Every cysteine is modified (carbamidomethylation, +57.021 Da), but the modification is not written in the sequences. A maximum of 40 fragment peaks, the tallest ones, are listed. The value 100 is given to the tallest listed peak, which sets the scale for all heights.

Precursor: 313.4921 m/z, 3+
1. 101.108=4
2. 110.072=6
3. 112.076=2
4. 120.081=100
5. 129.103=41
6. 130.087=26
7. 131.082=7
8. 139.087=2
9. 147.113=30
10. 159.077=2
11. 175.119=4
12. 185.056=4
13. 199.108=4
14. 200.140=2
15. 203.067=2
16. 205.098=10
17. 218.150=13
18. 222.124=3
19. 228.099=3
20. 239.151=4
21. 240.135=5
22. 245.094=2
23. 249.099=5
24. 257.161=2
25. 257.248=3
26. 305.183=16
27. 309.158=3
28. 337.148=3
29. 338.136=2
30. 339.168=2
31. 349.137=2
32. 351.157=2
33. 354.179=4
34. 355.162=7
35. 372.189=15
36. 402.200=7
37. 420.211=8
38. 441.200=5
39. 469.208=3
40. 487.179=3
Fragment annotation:
* 147.113 = y1 +K
* 218.150 = y2 +A
* 305.183 = y3 +S
* 420.211 = y4 +D
* 257.161 = b2 +KQ
* 372.189 = b3 +D
* 129.103 = y1-H2O
* 130.087 = y1-NH3
* 200.140 = y2-H2O
* 402.200 = y4-H2O
* 239.151 = b2-H2O
* 240.135 = b2-NH3
* 354.179 = b3-H2O
* 355.162 = b3-NH3
* 101.108 = a1
* 131.082 = int SA-CO
* 159.077 = int SA
* 185.056 = int DS-H2O
* 203.067 = int DS
* 120.081 = imm(F)
Match: KQDFDSAK
Reliability: 99%
Formula: C40H63N11O15 | Calculated mass: 937.4505 Da | Error: +4.2 ppm | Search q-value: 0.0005 | From protein: Electron transfer flavoprotein subunit alpha (HMPREF9195_00090, A0AA87NNY1) | Protein positions: 198-205 | Measured neutral mass: 937.454 Da

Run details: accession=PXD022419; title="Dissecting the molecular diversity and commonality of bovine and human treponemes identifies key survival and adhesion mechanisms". Sample details: organism: Treponema sp. T19; material: cell pellet. The digestion used trypsin. The data come from Q Exactive.